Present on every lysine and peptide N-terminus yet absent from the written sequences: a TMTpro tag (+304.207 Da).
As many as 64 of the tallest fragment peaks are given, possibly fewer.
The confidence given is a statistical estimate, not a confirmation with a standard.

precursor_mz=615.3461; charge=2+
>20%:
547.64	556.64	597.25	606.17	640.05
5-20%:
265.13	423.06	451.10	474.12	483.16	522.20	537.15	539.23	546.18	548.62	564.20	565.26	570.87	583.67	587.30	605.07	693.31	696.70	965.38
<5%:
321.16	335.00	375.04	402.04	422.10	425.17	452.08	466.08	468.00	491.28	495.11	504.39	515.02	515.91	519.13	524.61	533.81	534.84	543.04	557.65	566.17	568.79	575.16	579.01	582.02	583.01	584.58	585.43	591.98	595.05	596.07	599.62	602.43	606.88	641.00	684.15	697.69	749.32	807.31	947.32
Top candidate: QIFNGTFV
Chance of being right: 40%
Alternative assignments: other (confidence 60%)
Fragment ions: 265.13 (y2); 423.06 (y4); 519.13 (y5-H2O); 537.15 (y5); 546.18 (b2); 606.17 (precursor-H2O++); 684.15 (y6); 693.31 (b3); 807.31 (b4); 947.32 (b6-H2O); 965.38 (b6)

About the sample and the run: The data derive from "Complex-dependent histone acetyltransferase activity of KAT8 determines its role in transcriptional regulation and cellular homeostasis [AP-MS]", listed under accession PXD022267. This sample is of Homo sapiens origin. Sample details: strain: THP-1; material: cells, anti-FLAG immunoprecipitate; treatment: anti-FLAG pull-down; mixed bait: parental, FLAG-KANSL2, FLAG-KANSL3, FLAG-KAT8. Protease: trypsin. Acquisition: CID on Orbitrap Fusion Lumos. Low-resolution MS/MS; allow 0.5 m/z on fragment masses.